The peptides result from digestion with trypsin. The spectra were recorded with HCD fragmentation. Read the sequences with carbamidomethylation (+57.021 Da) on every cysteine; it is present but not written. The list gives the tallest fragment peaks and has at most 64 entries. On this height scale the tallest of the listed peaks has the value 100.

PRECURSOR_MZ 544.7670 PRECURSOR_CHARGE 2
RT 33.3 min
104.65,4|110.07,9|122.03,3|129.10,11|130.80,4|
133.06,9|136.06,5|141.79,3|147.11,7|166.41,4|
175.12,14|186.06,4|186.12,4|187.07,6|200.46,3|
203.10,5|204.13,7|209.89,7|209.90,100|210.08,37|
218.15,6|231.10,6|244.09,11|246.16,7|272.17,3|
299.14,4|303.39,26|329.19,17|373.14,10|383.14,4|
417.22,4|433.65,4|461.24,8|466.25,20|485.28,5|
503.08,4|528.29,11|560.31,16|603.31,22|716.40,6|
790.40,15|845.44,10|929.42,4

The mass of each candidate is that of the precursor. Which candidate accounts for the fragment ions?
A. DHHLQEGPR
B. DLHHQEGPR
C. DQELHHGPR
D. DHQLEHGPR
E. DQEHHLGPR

C, that is, DQELHHGPR. Tally of matched b and y ions: 3 for A, 3 for B, 9 for C, 4 for D and 7 for E.

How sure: 99%
Labelled peaks:
- 110.07: imm(H)
- 175.12: y(1)+
- 244.09: b(2)+
- 272.17: y(2)+
- 329.19: y(3)+
- 373.14: b(3)+
- 466.25: y(4)+
- 603.31: y(5)+
- 716.40: y(6)+
- 845.44: y(7)+